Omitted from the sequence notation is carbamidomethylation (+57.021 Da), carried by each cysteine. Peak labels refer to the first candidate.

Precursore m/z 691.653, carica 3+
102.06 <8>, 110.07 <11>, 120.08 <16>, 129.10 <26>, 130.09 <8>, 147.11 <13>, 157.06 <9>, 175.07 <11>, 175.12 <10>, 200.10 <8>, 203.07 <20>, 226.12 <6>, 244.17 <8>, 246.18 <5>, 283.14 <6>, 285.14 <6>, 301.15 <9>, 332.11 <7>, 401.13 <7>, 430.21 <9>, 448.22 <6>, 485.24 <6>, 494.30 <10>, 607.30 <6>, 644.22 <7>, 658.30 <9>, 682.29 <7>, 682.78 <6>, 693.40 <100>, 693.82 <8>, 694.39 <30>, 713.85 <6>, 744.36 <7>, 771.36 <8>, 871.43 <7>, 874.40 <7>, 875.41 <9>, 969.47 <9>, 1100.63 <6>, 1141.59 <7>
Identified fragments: {"y1": 147.11, "y5": 607.30, "y6": 744.36, "y8": 969.47, "y8^2+": 485.24, "y12^2+": 713.85, "y13^2+": 771.36, "y15^2+": 871.43, "b2": 203.07, "b3": 332.11, "y1-18": 129.10, "y1-17": 130.09, "b4-18": 401.13, "a2": 175.07, "immonium E": 102.06, "immonium H": 110.07}
Putative IDs:
1. SDESIDKQNSPQHEETTK [90%]
Modified residues: none
Elemental formula: C83H133N25O37
Bond coverage: 8 of 17
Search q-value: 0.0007
Taxon: Candida albicans
Measured neutral mass: 2071.937 Da
Cleavage: one end was not made by the enzyme
Stretches of unproven order: S1-D2, S4-I5, K7-S10, P11-Q12, E14-T17

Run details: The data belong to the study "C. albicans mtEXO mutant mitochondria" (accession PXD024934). Source species: Candida albicans. Conditions of this sample: material: isolated mitochondria; extract: FASP trypsin digest. The peptides result from digestion with trypsin. Recorded with HCD fragmentation (instrument: LTQ Orbitrap Elite).